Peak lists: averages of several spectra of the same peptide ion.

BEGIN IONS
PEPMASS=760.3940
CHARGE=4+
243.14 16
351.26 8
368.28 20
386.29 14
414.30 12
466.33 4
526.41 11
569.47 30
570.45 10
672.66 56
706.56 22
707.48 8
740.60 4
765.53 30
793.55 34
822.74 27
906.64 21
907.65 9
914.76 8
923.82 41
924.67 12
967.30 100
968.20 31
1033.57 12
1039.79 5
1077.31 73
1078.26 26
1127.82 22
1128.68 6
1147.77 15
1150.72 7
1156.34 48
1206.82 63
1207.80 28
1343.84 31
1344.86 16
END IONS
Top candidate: IGELITTGTGYSSDNSVHGGSVLSHLAPIR
Certainty: 0.90
Molecular formula: C131H212N38O45
Monoisotopic mass: 3037.5469 Da
Backbone bonds with an ion: 14 of 29
Protein match: Nitrate reductase [NADH] 1 (NNR1, P17571)
Organism: Zea mays
Assignments: 569.47 is y5; 706.56 is y6 +H; 793.55 is y7 +S; 906.64 is y8 +L; 1206.82 is y12; 1343.84 is y13 +H; 672.66 is y13^2; 765.53 is y15^2 +SV; 822.74 is y16^2 +N; 923.82 is y18^2 +SD; 967.30 is y19^2 +S; 1077.31 is y21^2 +GY; 1127.82 is y22^2 +T; 1156.34 is y23^2 +G; 526.41 is b5; 368.28 is y3-NH3; 914.76 is y18-H2O^2; 1039.79 is y20-H2O^2; 570.45 is y5 isotope; 707.48 is y6 isotope; 907.65 is y8 isotope; 1207.80 is y12 isotope; 1344.86 is y13 isotope

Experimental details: Organism of origin: Zea mays. Note that fragmentation was by HCD. Fragment m/z values are accurate only to about 0.5.